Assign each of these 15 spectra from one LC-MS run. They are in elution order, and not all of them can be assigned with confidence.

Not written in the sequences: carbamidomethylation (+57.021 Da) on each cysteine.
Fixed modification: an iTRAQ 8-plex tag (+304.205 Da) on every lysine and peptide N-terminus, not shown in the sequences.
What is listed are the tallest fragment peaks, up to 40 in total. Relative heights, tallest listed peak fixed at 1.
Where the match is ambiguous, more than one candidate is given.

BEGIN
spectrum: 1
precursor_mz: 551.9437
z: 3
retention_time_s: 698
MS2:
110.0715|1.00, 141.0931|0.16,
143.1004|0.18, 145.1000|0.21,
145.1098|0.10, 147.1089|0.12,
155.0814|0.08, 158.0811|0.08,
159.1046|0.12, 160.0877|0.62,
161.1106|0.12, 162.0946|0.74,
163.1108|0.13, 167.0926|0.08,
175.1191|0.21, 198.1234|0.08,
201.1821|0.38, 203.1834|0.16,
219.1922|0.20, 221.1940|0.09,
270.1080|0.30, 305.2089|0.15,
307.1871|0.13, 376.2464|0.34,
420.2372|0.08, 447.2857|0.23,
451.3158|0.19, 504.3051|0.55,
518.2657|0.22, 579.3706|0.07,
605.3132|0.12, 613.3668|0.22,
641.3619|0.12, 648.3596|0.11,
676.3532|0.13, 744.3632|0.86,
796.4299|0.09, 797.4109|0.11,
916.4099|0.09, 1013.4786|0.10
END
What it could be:
1. AAGHPGDPESQQR [99%]
Matched intensity: 48%; Neutral mass: 1652.809 Da
What each peak is: imm(H) = 110.07, y6 = 744.36, b3 = 504.31, b1 = 376.25, int. PGD = 270.11, b2 = 447.29, a4 = 613.37, y4 = 518.27, y1 = 175.12, b4 = 641.36, y9 = 1013.48, y8 = 916.41, int. PG = 155.08

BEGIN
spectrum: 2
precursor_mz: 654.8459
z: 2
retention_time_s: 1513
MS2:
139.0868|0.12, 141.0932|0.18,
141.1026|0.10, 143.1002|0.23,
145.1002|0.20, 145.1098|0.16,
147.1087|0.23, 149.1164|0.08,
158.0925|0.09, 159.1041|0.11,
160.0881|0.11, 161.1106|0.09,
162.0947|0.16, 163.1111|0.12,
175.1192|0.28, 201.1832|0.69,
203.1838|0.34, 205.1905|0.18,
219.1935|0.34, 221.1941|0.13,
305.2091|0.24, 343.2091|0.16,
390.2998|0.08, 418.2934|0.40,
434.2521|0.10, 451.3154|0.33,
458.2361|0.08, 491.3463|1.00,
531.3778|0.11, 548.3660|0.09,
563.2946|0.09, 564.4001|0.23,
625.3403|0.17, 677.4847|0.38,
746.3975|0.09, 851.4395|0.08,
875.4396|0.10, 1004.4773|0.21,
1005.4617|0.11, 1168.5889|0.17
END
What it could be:
1. EEMQAQLR [85%]
Matched intensity: 12%; Neutral mass: 1307.677 Da
What each peak is: y1 = 175.12, b6-NH3 = 1004.48, y7 = 875.44, b1 = 434.25, b2 = 563.29, y1-NH3 = 158.09, y6 = 746.40

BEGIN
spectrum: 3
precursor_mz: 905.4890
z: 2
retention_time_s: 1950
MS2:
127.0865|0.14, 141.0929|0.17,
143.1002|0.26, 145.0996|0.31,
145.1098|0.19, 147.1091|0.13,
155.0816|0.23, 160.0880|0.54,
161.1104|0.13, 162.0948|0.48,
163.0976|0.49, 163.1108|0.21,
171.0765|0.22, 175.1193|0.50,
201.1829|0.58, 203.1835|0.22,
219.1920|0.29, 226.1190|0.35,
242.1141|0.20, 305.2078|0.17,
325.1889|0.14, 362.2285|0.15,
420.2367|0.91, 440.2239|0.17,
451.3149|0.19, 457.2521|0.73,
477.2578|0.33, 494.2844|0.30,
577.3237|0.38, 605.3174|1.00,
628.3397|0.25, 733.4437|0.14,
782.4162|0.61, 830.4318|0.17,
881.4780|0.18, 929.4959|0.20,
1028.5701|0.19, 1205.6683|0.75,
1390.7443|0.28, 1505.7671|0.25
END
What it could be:
1. DGQPQVVPVEGPQR [99%]
Matched intensity: 55%; Neutral mass: 1808.963 Da
What each peak is: b3 = 605.32, b1 = 420.24, y11 = 1205.67, y4 = 457.25, y7 = 782.42, y1 = 175.12, a3 = 577.32, int. QP = 226.12, b2 = 477.26, y13 = 1390.74, int. GP = 155.08, b6 = 929.50, b7 = 1028.57, y8 = 881.48, y4-NH3 = 440.22, b5 = 830.43, int. GP-CO = 127.09, int. PQV = 325.19

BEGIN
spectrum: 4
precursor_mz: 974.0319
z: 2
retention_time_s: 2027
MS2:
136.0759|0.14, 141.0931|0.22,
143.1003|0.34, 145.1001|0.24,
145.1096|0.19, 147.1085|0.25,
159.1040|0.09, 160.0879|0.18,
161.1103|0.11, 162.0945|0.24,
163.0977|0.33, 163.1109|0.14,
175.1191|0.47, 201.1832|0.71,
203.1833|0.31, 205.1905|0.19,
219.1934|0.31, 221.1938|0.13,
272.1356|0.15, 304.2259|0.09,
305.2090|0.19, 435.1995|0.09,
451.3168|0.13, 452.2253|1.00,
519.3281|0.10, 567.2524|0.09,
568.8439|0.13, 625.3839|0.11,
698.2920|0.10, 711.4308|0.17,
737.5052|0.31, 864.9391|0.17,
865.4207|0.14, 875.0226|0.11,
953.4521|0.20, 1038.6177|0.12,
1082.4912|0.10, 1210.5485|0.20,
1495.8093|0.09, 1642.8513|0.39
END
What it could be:
1. KQEAAIMDYNR [99%]
Matched intensity: 35%; Neutral mass: 1946.049 Da
What each peak is: y3 = 452.23, y1 = 175.12, b1 = 737.51, y10 = 1210.55, y8 = 953.45, y2-NH3 = 272.14, imm(Y) = 136.08, b5++ = 568.84, b6++ = 625.38, y9 = 1082.49, y5 = 698.29, y3-NH3 = 435.20, y4 = 567.25

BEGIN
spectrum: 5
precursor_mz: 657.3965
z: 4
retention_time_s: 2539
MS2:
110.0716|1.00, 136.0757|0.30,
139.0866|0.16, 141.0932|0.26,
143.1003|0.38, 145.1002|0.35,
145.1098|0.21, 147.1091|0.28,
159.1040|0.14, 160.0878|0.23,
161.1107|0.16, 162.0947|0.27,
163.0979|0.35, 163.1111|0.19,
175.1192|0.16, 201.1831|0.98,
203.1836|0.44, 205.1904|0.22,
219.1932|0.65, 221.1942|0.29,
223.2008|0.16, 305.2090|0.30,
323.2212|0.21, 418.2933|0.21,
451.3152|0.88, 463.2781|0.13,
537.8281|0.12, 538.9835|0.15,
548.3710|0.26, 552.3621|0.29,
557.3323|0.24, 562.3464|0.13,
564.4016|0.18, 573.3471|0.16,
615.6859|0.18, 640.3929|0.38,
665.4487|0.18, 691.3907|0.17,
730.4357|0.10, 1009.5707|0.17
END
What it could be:
1. TGVEVGKPTHFTVLTK [99%]
Matched intensity: 32%; Neutral mass: 2625.557 Da
What each peak is: imm(H) = 110.07, y1 = 451.32, b7++ = 640.39, whole tag = 305.21, y2 = 552.36, y3 = 665.45, b4 = 691.39, b10+++ = 538.98, b3 = 562.35, b2 = 463.28, b9-H2O++ = 730.44

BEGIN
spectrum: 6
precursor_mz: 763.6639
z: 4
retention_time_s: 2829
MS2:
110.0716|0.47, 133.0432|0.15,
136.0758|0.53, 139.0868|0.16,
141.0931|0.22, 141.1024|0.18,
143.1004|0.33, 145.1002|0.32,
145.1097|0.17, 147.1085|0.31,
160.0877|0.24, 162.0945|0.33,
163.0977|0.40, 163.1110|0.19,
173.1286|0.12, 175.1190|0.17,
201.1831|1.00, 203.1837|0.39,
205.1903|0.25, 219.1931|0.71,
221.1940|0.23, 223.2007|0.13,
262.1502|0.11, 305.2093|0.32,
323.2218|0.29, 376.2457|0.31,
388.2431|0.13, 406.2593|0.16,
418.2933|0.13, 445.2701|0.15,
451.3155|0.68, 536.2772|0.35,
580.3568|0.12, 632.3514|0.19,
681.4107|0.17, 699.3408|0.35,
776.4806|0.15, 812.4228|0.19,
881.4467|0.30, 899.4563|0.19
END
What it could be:
1. ACYLSINPQKDETLETEK [90%]
Matched intensity: 32%; Neutral mass: 3050.626 Da
What each peak is: y1 = 451.32, imm(Y) = 136.08, b3 = 699.34, b2 = 536.28, whole tag = 305.21, b1 = 376.25, b5-H2O = 881.45, b5 = 899.46, b4 = 812.42, y3 = 681.41, imm(C(cam)) = 133.04, y2 = 580.36

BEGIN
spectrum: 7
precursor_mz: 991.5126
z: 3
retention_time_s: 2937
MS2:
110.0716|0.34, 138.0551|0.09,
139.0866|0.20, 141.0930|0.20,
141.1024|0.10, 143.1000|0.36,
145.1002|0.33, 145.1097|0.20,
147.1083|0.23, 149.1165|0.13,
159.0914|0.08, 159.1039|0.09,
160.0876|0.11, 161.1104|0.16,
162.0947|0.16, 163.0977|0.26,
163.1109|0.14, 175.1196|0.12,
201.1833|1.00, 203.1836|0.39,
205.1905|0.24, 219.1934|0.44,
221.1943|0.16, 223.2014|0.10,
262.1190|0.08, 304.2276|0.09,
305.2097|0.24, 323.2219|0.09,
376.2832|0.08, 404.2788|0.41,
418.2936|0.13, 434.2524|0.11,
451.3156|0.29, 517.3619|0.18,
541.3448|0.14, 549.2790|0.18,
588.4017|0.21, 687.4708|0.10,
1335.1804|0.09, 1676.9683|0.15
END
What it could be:
1. EDLDDAFKDDRFPEYGK [60%]
Neutral mass: 2971.516 Da
What each peak is: y1 = 451.32, b2 = 549.28, b1 = 434.25

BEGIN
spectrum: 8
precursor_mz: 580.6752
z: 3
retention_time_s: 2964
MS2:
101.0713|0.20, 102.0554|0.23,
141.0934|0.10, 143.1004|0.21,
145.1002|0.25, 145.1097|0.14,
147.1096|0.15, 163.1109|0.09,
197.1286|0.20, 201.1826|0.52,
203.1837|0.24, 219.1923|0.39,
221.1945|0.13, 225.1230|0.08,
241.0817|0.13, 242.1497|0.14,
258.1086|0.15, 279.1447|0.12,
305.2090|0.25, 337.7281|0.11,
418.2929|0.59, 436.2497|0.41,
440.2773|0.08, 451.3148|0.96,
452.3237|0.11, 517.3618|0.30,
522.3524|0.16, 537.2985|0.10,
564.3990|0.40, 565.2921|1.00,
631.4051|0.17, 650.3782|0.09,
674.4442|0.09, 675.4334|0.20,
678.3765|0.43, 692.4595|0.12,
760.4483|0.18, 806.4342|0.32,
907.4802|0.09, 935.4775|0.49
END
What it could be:
1. MELQEIQLK [50%]
2. MEIQEIQLK [50%]
The I/L forms fit the peaks equally well.
Neutral mass: 1739.004 Da
What each peak is (first sequence): b2 = 565.29, y1 = 451.31, b5 = 935.48, b3 = 678.38, b1 = 436.25, y2 = 564.40, b4 = 806.43, whole tag = 305.21, imm(E) = 102.06, imm(Q) = 101.07, y3-NH3 = 675.43, int. QE = 258.11, int. LQ = 242.15, y3 = 692.46, a2 = 537.30, a3 = 650.38, y3-H2O = 674.44, a5 = 907.48

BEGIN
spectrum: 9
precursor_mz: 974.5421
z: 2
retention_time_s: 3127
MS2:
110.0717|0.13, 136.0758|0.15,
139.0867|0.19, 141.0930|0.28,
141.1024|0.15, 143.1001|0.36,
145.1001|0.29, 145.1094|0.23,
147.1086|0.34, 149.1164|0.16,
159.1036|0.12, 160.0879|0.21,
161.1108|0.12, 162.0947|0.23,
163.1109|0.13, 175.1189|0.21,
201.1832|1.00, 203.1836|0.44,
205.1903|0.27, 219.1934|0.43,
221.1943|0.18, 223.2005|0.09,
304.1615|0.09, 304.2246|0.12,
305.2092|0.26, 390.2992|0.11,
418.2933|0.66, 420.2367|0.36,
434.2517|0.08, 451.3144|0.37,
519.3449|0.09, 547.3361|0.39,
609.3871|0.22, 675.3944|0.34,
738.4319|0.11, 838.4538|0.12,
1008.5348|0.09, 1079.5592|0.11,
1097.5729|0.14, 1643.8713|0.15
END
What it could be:
1. LEQYTSAIEGTK [99%]
Matched intensity: 33%; Neutral mass: 1947.070 Da
What each peak is: b1 = 418.29, b2 = 547.34, y1 = 451.31, b3 = 675.39, whole tag = 305.21, y3 = 609.39, imm(Y) = 136.08, b7 = 1097.57, b4 = 838.45, b7-H2O = 1079.56, a1 = 390.30, y4 = 738.43, a2 = 519.34, b6-H2O = 1008.53

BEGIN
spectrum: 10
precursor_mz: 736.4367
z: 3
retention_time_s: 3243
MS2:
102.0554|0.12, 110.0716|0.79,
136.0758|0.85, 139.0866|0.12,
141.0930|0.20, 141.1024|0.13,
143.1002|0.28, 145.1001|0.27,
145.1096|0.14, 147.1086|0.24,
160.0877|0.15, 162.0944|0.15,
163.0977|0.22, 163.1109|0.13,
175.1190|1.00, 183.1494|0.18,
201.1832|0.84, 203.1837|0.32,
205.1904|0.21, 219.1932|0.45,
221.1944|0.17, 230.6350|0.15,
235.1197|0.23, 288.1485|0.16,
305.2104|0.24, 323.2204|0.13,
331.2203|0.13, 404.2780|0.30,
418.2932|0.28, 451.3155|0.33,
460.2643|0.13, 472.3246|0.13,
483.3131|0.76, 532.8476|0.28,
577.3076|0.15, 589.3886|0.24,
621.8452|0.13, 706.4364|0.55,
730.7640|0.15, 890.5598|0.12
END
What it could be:
1. LKDVLLQVDDERR [99%]
Matched intensity: 33%; Neutral mass: 2206.288 Da
What each peak is: y1 = 175.12, b3++ = 483.31, b1 = 418.29, b4++ = 532.85, b5++ = 589.39, whole tag = 305.21, y4++ = 288.15, prec-NH3+++ = 730.76, y3++ = 230.64, y3 = 460.26, y10++ = 621.85, y2 = 331.22, imm(E) = 102.06

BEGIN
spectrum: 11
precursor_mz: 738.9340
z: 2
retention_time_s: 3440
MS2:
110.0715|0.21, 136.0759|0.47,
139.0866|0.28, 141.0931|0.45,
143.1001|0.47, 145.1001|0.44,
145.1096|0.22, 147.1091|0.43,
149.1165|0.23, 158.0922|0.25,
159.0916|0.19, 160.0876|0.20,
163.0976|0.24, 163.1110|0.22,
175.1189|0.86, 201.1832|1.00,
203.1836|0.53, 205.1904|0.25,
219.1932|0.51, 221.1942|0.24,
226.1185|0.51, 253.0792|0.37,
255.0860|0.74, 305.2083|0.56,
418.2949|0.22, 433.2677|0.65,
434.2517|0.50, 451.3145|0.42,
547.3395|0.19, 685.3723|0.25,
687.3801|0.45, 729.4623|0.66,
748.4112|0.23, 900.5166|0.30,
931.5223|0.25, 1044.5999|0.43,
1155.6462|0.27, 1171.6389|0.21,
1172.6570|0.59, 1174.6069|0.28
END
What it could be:
1. QLSDAISIIGR [90%]
Matched intensity: 21%; Neutral mass: 1475.853 Da
What each peak is: y1 = 175.12, y7 = 729.46, b1 = 433.27, y10 = 1044.60, y9 = 931.52, y1-NH3 = 158.09, b4 = 748.41

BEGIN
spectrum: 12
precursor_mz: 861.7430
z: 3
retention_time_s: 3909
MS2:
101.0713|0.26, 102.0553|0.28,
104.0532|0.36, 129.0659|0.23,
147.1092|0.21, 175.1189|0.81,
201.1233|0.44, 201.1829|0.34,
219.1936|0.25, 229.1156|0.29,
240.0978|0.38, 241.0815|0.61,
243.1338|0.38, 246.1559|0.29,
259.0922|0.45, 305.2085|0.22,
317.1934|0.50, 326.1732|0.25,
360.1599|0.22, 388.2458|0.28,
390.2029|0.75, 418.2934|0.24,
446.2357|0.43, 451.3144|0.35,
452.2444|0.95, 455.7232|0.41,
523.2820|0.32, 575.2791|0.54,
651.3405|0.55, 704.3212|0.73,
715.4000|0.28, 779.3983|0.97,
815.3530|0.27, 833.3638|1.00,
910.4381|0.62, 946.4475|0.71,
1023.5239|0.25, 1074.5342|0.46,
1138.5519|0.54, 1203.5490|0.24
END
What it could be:
1. M[Oxidation]AQQMLDLEEQLEEEEAAR [99%]
Matched intensity: 71%; Neutral mass: 2582.207 Da
What each peak is: y7 = 833.36, b4 = 779.40, b1 = 452.24, y1 = 175.12, y6 = 704.32, y8 = 946.45, b5 = 910.44, int. EE-H2O = 241.08, b3 = 651.34, b7 = 1138.55, y5 = 575.28, y3 = 317.19, int. EE = 259.09, y4 = 446.24, int. LE = 243.13, imm(M) = 104.05, b2 = 523.28, y2 = 246.16, imm(E) = 102.06, b4-CH4SO = 715.40, y7-H2O = 815.35, imm(Q) = 101.07, b6 = 1023.52, y10 = 1203.55, int. MLD = 360.16

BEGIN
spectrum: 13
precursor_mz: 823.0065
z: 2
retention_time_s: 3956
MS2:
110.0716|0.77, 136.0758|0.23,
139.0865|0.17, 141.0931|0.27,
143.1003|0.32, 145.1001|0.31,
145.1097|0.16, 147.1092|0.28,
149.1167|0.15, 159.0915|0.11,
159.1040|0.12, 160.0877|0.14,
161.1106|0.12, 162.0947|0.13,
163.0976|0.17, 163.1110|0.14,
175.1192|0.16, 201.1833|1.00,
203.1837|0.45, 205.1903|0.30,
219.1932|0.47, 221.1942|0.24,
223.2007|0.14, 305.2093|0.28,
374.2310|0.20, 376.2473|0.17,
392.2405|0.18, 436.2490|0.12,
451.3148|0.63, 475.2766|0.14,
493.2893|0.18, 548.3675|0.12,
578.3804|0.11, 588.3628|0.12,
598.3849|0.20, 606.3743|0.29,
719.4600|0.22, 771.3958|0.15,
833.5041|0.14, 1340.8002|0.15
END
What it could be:
1. STLINTLFK [99%]
Matched intensity: 26%; Neutral mass: 1643.998 Da
What each peak is: y1 = 451.31, b3 = 606.37, whole tag = 305.21, b4 = 719.46, y2 = 598.38, b2 = 493.29, b1 = 392.24, b5 = 833.50, b2-H2O = 475.28, b3-H2O = 588.36, a3 = 578.38

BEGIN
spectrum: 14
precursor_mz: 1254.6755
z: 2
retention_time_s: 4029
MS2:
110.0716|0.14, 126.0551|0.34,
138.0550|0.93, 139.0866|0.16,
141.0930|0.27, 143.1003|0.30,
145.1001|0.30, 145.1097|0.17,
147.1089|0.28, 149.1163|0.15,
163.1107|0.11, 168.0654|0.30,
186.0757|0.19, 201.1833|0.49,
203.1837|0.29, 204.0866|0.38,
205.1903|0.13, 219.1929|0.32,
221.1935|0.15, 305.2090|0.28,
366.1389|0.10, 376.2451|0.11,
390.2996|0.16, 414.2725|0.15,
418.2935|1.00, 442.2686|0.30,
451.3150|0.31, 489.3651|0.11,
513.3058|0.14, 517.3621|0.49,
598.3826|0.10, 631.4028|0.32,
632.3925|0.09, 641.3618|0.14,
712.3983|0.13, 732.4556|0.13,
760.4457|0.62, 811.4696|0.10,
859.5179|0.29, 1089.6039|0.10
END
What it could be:
1. HAQAVEELTEQLEQFK [90%]
Matched intensity: 17%; Neutral mass: 2507.336 Da
What each peak is: y1 = 451.32, b1 = 442.27, whole tag = 305.21, a1 = 414.27, imm(H) = 110.07, b2 = 513.31, b3 = 641.36, b4 = 712.40, b5 = 811.47, y2 = 598.38

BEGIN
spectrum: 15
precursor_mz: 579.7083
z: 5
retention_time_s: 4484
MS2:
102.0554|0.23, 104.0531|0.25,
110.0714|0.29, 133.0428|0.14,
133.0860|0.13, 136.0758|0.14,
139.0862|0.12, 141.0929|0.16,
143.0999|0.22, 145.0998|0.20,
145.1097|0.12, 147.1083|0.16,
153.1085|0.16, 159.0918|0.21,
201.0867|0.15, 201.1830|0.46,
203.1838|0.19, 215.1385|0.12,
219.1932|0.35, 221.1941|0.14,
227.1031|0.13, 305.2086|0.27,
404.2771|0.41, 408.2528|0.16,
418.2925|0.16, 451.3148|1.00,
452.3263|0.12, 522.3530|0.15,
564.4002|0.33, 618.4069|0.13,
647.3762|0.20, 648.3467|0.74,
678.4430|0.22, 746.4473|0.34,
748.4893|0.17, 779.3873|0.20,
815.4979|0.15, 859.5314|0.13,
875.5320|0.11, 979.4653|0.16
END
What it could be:
1. VEDMAELTCLNEASVLHNLK [90%]
Matched intensity: 52%; Neutral mass: 2893.505 Da
What each peak is: y1 = 451.31, b3 = 648.35, b1 = 404.28, y2 = 564.40, imm(H) = 110.07, whole tag = 305.21, imm(M) = 104.05, imm(E) = 102.06, y3 = 678.44, b4 = 779.39, y4++ = 408.25, b6 = 979.47, y4 = 815.50, int. AE = 201.09, imm(C(cam)) = 133.04, int. LT = 215.14

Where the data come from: The sample under study is from Homo sapiens. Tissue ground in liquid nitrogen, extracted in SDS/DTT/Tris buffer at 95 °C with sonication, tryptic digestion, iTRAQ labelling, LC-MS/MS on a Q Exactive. The protein sample was treated with trypsin for digestion. Acquisition instrument: Q Exactive.